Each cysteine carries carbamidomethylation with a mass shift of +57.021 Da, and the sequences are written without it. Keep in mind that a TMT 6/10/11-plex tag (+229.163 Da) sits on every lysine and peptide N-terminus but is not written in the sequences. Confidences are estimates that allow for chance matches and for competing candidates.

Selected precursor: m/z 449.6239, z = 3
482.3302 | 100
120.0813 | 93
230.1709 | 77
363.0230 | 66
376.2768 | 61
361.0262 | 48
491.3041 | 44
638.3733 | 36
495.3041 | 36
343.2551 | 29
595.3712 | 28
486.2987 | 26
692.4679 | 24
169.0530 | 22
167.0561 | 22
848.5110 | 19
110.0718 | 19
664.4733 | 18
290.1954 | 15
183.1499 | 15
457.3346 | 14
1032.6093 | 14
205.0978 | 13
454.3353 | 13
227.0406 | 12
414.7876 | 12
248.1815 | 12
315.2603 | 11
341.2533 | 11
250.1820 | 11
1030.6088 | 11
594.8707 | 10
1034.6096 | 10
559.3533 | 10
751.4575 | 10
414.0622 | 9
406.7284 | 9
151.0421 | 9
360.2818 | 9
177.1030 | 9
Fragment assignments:
376.2768  y1 +K
491.3041  y2 +N[Deamidated]
638.3733  y3 +F
751.4575  y4 +L
848.5110  y5 +P
343.2551  b1 +L
250.1820  b2(2+) +R
486.2987  b6(2+)
482.3302  b2-NH3
290.1954  b3-NH3(2+)
692.4679  b4-NH3
315.2603  a1
120.0813  immonium F
230.1709  whole tag
ID: LRPLFN[Deamidated]K - 0.99
Mods: deamidation on N6; Theoretical neutral mass: 1345.8488 Da; Error: +0.8 ppm; Bonds covered: 6 of 6; Protein match: Cation-dependent mannose-6-phosphate receptor (M6pr, P24668); Location: 53-59; Organism: Mus musculus

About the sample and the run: Material from Mus musculus was analysed. The sample: strain: C57BL/6J; material: pancreatic islets.